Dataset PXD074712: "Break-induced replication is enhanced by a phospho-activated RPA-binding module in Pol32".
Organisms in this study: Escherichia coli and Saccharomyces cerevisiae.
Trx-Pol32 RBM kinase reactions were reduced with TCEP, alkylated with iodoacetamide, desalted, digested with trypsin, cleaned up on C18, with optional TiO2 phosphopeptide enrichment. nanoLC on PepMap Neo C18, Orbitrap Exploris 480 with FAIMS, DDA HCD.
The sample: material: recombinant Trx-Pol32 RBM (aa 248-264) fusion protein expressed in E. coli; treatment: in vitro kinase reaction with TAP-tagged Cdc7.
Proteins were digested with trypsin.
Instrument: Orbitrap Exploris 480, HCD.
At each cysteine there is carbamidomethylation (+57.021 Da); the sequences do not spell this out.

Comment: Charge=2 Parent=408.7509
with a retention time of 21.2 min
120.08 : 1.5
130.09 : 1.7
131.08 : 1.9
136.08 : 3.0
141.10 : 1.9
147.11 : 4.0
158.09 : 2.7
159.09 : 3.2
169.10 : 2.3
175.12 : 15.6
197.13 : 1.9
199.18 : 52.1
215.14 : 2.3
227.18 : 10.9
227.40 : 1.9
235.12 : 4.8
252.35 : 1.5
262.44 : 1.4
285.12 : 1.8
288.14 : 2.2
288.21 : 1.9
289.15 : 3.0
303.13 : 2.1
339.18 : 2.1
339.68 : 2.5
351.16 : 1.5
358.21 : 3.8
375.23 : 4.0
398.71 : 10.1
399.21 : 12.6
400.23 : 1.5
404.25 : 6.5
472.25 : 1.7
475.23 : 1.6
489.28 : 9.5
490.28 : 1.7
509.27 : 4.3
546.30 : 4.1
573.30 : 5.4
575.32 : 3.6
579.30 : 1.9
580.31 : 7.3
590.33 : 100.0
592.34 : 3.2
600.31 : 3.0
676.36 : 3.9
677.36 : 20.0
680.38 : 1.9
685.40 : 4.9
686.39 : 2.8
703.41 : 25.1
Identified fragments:
- 158.09: y(1)-NH3
- 175.12: y(1)
- 197.13: internal-IT-H2O
- 199.18: a(2)
- 215.14: internal-IT
- 227.18: b(2)
- 285.12: internal-TNS-H2O
- 288.21: y(2)
- 303.13: internal-TNS
- 358.21: y(3)-NH3
- 375.23: y(3)
- 400.23: parent-NH3++
- 472.25: y(4)-NH3
- 489.28: y(4)
- 573.30: y(5)-NH3
- 590.33: y(5)
- 685.40: y(6)-H2O
- 703.41: y(6)
ID: IITNSLR
Certainty: confident
Modified residues: none
Elemental formula: C35H65N11O11
Theoretical neutral mass: 815.4865 Da
Error: +0.9 ppm
Cleavages seen: 6 of 6
From protein: HTH-type transcriptional repressor CsqR (csqR, P32144)
Residues: 123-129
Protein's organism: Escherichia coli
Stretches of unproven order: none